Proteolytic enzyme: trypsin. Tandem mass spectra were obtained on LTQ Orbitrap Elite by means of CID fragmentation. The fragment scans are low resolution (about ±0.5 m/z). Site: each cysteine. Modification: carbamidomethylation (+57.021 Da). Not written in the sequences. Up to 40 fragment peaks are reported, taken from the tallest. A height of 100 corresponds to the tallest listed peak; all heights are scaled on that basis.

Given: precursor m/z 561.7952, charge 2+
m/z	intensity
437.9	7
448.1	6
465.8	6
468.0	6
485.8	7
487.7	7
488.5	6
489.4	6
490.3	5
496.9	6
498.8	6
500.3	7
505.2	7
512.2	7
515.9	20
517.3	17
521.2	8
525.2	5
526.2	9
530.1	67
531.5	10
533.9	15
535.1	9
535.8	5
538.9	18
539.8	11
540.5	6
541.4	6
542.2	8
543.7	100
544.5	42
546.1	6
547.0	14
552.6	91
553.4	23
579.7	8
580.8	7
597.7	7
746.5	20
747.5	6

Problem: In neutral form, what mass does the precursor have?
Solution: Evaluating 2 × (m/z − 1.00728) gives 1121.576 Da.

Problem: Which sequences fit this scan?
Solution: M(+15.99)TKSELIER
ID confidence: firm

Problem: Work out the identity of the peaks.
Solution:
530.1	y(4)+
552.6	parent-H2O++
746.5	y(6)+
747.5	y(6)+ 13C

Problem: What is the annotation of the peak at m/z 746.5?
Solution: The signal at m/z 746.5 corresponds to y(6)+, namely the last 6 residues (SELIER), charge 1+.

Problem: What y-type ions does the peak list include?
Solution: y4 and y6.

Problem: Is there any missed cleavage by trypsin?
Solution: n = 1; after K3.